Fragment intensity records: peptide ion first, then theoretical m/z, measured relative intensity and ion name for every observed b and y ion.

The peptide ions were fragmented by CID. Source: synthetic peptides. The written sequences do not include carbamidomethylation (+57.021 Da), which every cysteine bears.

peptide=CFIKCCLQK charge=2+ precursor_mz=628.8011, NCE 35
1) 275.146 | 64 <b4++>
2) 275.171 | 64 <y2>
3) 308.106 | 479 <b2>
4) 355.162 | 18 <b5++>
5) 388.255 | 55 <y3>
6) 418.710 | 115 <y6++>
7) 421.190 | 469 <b3>
8) 435.177 | 71 <b6++>
9) 475.252 | 105 <y7++>
10) 491.719 | 65 <b7++>
11) 548.286 | 306 <y4>
12) 548.786 | 306 <y8++>
13) 549.285 | 156 <b4>
14) 555.748 | 123 <b8++>
15) 708.317 | 858 <y5>
16) 709.316 | 304 <b5>
17) 836.412 | 999 <y6>
18) 869.347 | 155 <b6>
19) 949.496 | 633 <y7>
20) 982.431 | 296 <b7>
21) 1096.564 | 12 <y8>
22) 1110.489 | 265 <b8>

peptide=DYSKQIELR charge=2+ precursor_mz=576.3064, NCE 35
1) 175.119 | 34 <y1>
2) 279.098 | 52 <b2>
3) 288.203 | 480 <y2>
4) 311.645 | 1 <b5++>
5) 366.130 | 44 <b3>
6) 368.187 | 1 <b6++>
7) 393.745 | 124 <y6++>
8) 417.246 | 145 <y3>
9) 437.261 | 440 <y7++>
10) 489.251 | 9 <b8++>
11) 494.225 | 41 <b4>
12) 518.793 | 999 <y8++>
13) 530.330 | 260 <y4>
14) 622.283 | 68 <b5>
15) 658.388 | 610 <y5>
16) 735.367 | 47 <b6>
17) 786.483 | 132 <y6>
18) 864.410 | 270 <b7>
19) 873.515 | 208 <y7>
20) 977.494 | 30 <b8>
21) 1036.579 | 1 <y8>

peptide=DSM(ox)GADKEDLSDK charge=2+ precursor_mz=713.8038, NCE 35
1) 203.066 | 2 <b2>
2) 262.140 | 51 <y2>
3) 349.172 | 127 <y3>
4) 350.102 | 38 <b3>
5) 361.145 | 4 <b7++>
6) 407.123 | 15 <b4>
7) 417.714 | 4 <y7++>
8) 425.666 | 1 <b8++>
9) 462.256 | 475 <y4>
10) 475.227 | 2 <y8++>
11) 478.160 | 41 <b5>
12) 483.179 | 4 <b9++>
13) 539.257 | 77 <y10++>
14) 539.721 | 77 <b10++>
15) 577.283 | 132 <y5>
16) 583.237 | 6 <b11++>
17) 593.187 | 89 <b6>
18) 612.774 | 241 <y11++>
19) 640.751 | 17 <b12++>
20) 656.290 | 999 <y12++>
21) 706.325 | 253 <y6>
22) 721.282 | 9 <b7>
23) 834.420 | 284 <y7>
24) 850.325 | 94 <b8>
25) 949.447 | 201 <y8>
26) 965.352 | 380 <b9>
27) 1020.484 | 56 <y9>
28) 1077.506 | 225 <y10>
29) 1078.436 | 176 <b10>
30) 1165.468 | 65 <b11>
31) 1224.541 | 5 <y11>
32) 1280.495 | 158 <b12>

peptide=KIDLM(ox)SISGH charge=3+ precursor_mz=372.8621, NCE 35
1) 150.569 | 5 <y3++>
2) 156.077 | 155 <y1>
3) 179.110 | 3 <b3++>
4) 207.111 | 38 <y4++>
5) 213.098 | 64 <y2>
6) 242.186 | 54 <b2>
7) 250.627 | 63 <y5++>
8) 300.130 | 999 <y3>
9) 309.170 | 641 <b5++>
10) 324.145 | 50 <y6++>
11) 352.686 | 106 <b6++>
12) 357.213 | 228 <b3>
13) 380.687 | 90 <y7++>
14) 409.228 | 250 <b7++>
15) 413.214 | 138 <y4>
16) 438.200 | 23 <y8++>
17) 452.744 | 132 <b8++>
18) 470.297 | 234 <b4>
19) 481.255 | 36 <b9++>
20) 494.742 | 36 <y9++>
21) 500.246 | 566 <y5>
22) 617.333 | 93 <b5>
23) 647.282 | 7 <y6>
24) 704.365 | 62 <b6>
25) 760.366 | 1 <y7>
26) 817.449 | 2 <b7>
27) 875.393 | 1 <y8>

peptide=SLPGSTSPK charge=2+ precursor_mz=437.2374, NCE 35
1) 147.113 | 1 <y1>
2) 201.123 | 98 <b2>
3) 244.166 | 1 <y2>
4) 298.176 | 3 <b3>
5) 331.198 | 4 <y3>
6) 337.179 | 999 <y7++>
7) 355.198 | 1 <b4>
8) 393.721 | 1 <y8++>
9) 432.245 | 2 <y4>
10) 442.230 | 1 <b5>
11) 519.277 | 1 <y5>
12) 543.277 | 2 <b6>
13) 576.299 | 8 <y6>
14) 630.309 | 1 <b7>
15) 673.352 | 334 <y7>

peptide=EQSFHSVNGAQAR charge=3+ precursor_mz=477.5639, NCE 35
1) 175.119 | 8 <y1>
2) 187.611 | 17 <y3++>
3) 223.130 | 29 <y4++>
4) 246.156 | 63 <y2>
5) 251.640 | 30 <y5++>
6) 258.108 | 23 <b2>
7) 308.662 | 225 <y6++>
8) 315.138 | 7 <b5++>
9) 345.140 | 7 <b3>
10) 358.196 | 6 <y7++>
11) 374.215 | 285 <y3>
12) 401.712 | 10 <y8++>
13) 408.188 | 23 <b7++>
14) 445.252 | 999 <y4>
15) 470.241 | 88 <y9++>
16) 502.273 | 202 <y5>
17) 529.239 | 8 <b10++>
18) 543.776 | 94 <y10++>
19) 587.292 | 215 <y11++>
20) 593.268 | 7 <b11++>
21) 616.316 | 364 <y6>
22) 651.321 | 5 <y12++>
23) 715.385 | 4 <y7>
24) 716.300 | 8 <b6>
25) 815.368 | 6 <b7>

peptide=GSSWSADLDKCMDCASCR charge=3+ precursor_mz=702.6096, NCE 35
1) 232.093 | 22 <b3>
2) 247.113 | 17 <y4++>
3) 327.128 | 55 <y5++>
4) 335.150 | 49 <y2>
5) 384.642 | 55 <y6++>
6) 418.172 | 47 <b4>
7) 422.182 | 191 <y3>
8) 450.162 | 41 <y7++>
9) 493.219 | 154 <y4>
10) 505.204 | 28 <b5>
11) 524.241 | 38 <b10++>
12) 530.177 | 77 <y8++>
13) 576.241 | 38 <b6>
14) 594.225 | 169 <y9++>
15) 604.256 | 50 <b11++>
16) 651.738 | 273 <y10++>
17) 653.249 | 304 <y5>
18) 669.776 | 109 <b12++>
19) 708.280 | 74 <y11++>
20) 727.290 | 132 <b13++>
21) 765.794 | 281 <y12++>
22) 768.276 | 280 <y6>
23) 801.312 | 728 <y13++>
24) 804.352 | 50 <b8>
25) 807.305 | 85 <b14++>
26) 842.824 | 97 <b15++>
27) 844.828 | 999 <y14++>
28) 886.340 | 20 <b16++>
29) 899.317 | 72 <y7>
30) 919.379 | 30 <b9>
31) 937.868 | 344 <y15++>
32) 966.355 | 41 <b17++>
33) 981.384 | 197 <y16++>
34) 1024.900 | 1 <y17++>
35) 1047.474 | 21 <b10>
36) 1059.347 | 48 <y8>
37) 1187.442 | 4 <y9>
38) 1207.505 | 31 <b11>
39) 1338.545 | 15 <b12>
40) 1453.572 | 16 <b13>

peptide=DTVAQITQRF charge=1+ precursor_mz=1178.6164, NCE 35
1) 387.187 | 12 <b4>
2) 450.246 | 6 <y3>
3) 515.246 | 21 <b5>
4) 551.294 | 9 <y4>
5) 628.330 | 29 <b6>
6) 664.378 | 15 <y5>
7) 729.378 | 14 <b7>
8) 792.436 | 19 <y6>
9) 857.436 | 6 <b8>
10) 863.473 | 21 <y7>
11) 962.542 | 25 <y8>
12) 1013.537 | 122 <b9>
13) 1063.589 | 999 <y9>

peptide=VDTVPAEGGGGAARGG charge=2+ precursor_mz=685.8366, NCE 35
1) 215.103 | 7 <b2>
2) 289.162 | 10 <y3>
3) 316.150 | 66 <b3>
4) 360.199 | 12 <y4>
5) 415.219 | 90 <b4>
6) 430.204 | 1 <y11++>
7) 431.236 | 6 <y5>
8) 478.731 | 245 <y12++>
9) 488.258 | 11 <y6>
10) 512.271 | 14 <b5>
11) 528.265 | 33 <y13++>
12) 545.279 | 15 <y7>
13) 578.789 | 29 <y14++>
14) 583.309 | 8 <b6>
15) 602.300 | 20 <y8>
16) 619.810 | 56 <b14++>
17) 636.302 | 5 <y15++>
18) 648.321 | 13 <b15++>
19) 659.322 | 89 <y9>
20) 712.351 | 21 <b7>
21) 769.373 | 9 <b8>
22) 788.365 | 35 <y10>
23) 826.394 | 6 <b9>
24) 859.402 | 22 <y11>
25) 883.416 | 7 <b10>
26) 940.437 | 4 <b11>
27) 956.454 | 999 <y12>
28) 1011.474 | 9 <b12>
29) 1055.523 | 14 <y13>
30) 1082.511 | 11 <b13>
31) 1156.571 | 7 <y14>
32) 1238.612 | 1 <b14>
33) 1271.597 | 1 <y15>

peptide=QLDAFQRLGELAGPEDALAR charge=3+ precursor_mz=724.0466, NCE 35
1) 242.150 | 21 <b2>
2) 246.156 | 10 <y2>
3) 273.156 | 3 <y5++>
4) 357.177 | 17 <b3>
5) 359.240 | 30 <y3>
6) 386.203 | 176 <y7++>
7) 414.714 | 107 <y8++>
8) 428.214 | 19 <b4>
9) 430.225 | 88 <b7++>
10) 430.277 | 88 <y4>
11) 450.233 | 38 <y9++>
12) 506.775 | 52 <y10++>
13) 515.277 | 18 <b9++>
14) 545.304 | 87 <y5>
15) 571.296 | 152 <y11++>
16) 575.282 | 18 <b5>
17) 579.799 | 161 <b10++>
18) 636.341 | 360 <b11++>
19) 656.349 | 37 <y13++>
20) 671.859 | 360 <b12++>
21) 674.347 | 66 <y6>
22) 700.370 | 414 <b13++>
23) 703.341 | 33 <b6>
24) 734.399 | 49 <y14++>
25) 771.400 | 541 <y7>
26) 798.429 | 87 <y15++>
27) 813.418 | 35 <b15++>
28) 828.421 | 999 <y8>
29) 859.442 | 14 <b7>
30) 870.931 | 20 <b16++>
31) 871.963 | 62 <y16++>
32) 899.458 | 306 <y9>
33) 906.450 | 27 <b17++>
34) 907.481 | 122 <y17++>
35) 962.992 | 22 <b18++>
36) 964.995 | 439 <y18++>
37) 972.526 | 30 <b8>
38) 1012.542 | 78 <y10>
39) 1021.537 | 27 <y19++>
40) 1029.548 | 16 <b9>
41) 1141.585 | 173 <y11>
42) 1158.590 | 23 <b10>
43) 1198.606 | 19 <y12>
44) 1271.674 | 17 <b11>
45) 1311.690 | 5 <y13>
46) 1342.711 | 15 <b12>
47) 1399.733 | 26 <b13>
48) 1467.791 | 1 <y14>

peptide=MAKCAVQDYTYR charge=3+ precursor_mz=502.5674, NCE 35
1) 166.094 | 1 <b3++>
2) 175.119 | 74 <y1>
3) 203.085 | 58 <b2>
4) 220.119 | 7 <y3++>
5) 246.109 | 21 <b4++>
6) 281.627 | 30 <b5++>
7) 301.650 | 33 <y4++>
8) 331.162 | 387 <b6++>
9) 331.180 | 387 <b3>
10) 338.182 | 114 <y2>
11) 359.164 | 35 <y5++>
12) 395.191 | 284 <b7++>
13) 423.193 | 317 <y6++>
14) 439.230 | 330 <y3>
15) 452.704 | 384 <b8++>
16) 472.727 | 109 <y7++>
17) 491.210 | 224 <b4>
18) 508.246 | 4 <y8++>
19) 534.236 | 96 <b9++>
20) 562.248 | 136 <b5>
21) 584.760 | 50 <b10++>
22) 588.261 | 76 <y9++>
23) 602.293 | 301 <y4>
24) 652.309 | 762 <y10++>
25) 661.316 | 386 <b6>
26) 666.292 | 6 <b11++>
27) 687.827 | 999 <y11++>
28) 717.320 | 706 <y5>
29) 789.375 | 53 <b7>
30) 845.379 | 439 <y6>
31) 904.402 | 33 <b8>
32) 944.447 | 3 <y7>
33) 1175.515 | 5 <y9>

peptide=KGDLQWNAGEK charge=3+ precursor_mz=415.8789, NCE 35
1) 147.113 | 59 <y1>
2) 151.079 | 3 <b3++>
3) 167.092 | 19 <y3++>
4) 186.124 | 29 <b2>
5) 259.632 | 65 <y5++>
6) 271.650 | 714 <b5++>
7) 276.155 | 44 <y2>
8) 301.151 | 128 <b3>
9) 333.177 | 328 <y3>
10) 352.672 | 399 <y6++>
11) 364.690 | 347 <b6++>
12) 404.214 | 999 <y4>
13) 414.235 | 2 <b4>
14) 421.711 | 57 <b7++>
15) 457.230 | 246 <b8++>
16) 473.243 | 80 <y8++>
17) 485.741 | 42 <b9++>
18) 518.257 | 453 <y5>
19) 530.757 | 33 <y9++>
20) 542.293 | 410 <b5>
21) 550.262 | 101 <b10++>
22) 559.267 | 79 <y10++>
23) 704.336 | 670 <y6>
24) 728.373 | 49 <b6>
25) 832.395 | 1 <y7>
26) 842.416 | 21 <b7>
27) 913.453 | 3 <b8>
28) 945.479 | 1 <y8>
29) 970.474 | 1 <b9>